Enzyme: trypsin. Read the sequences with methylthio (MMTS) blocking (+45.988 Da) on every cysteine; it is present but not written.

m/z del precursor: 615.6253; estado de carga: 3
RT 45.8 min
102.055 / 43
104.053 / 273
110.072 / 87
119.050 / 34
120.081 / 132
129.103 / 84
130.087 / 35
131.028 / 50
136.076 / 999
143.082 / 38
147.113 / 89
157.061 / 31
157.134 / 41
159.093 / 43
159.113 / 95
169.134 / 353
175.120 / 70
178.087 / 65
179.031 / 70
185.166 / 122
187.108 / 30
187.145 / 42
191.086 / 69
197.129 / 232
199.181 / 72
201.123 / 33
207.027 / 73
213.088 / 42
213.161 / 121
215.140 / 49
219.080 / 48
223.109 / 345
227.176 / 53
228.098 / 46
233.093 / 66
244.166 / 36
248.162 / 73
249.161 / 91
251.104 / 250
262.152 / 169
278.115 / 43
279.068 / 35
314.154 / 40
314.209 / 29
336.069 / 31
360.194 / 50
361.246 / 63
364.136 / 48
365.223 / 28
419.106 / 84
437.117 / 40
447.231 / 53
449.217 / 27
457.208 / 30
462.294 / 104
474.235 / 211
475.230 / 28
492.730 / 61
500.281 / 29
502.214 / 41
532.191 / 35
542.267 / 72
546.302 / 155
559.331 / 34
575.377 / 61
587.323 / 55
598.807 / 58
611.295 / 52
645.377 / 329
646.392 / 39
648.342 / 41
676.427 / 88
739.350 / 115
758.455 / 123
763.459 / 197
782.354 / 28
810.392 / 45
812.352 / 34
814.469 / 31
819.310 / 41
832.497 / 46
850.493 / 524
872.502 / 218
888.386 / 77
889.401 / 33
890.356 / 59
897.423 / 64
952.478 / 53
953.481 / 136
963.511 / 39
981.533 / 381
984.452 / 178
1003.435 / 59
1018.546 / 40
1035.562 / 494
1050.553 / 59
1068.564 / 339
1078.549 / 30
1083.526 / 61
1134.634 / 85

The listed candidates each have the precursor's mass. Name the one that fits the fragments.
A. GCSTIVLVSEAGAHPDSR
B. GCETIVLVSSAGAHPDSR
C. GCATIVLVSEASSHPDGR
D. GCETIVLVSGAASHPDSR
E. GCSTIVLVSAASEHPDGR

GCETIVLVSSAGAHPDSR (B). Matched ions (b and y): 7 for A, 17 for B, 2 for C, 15 for D and 2 for E.

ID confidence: very high, 99%
Matched peaks:
y4 474.235
y10 984.452
y2 262.152
y7 739.350
Imm-H 110.072
b4-H2O 419.106
b2 207.027
y11(2+) 542.267
y1 175.120
a2 179.031
y9 897.423
y10(2+) 492.730
y11 1083.526
y12(2+) 598.807
y5 611.295
y8 810.392
Imm-E 102.055
y13(2+) 648.342
b4 437.117
b5-H2O 532.191
b3 336.069
y4-NH3 457.208
y9(2+) 449.217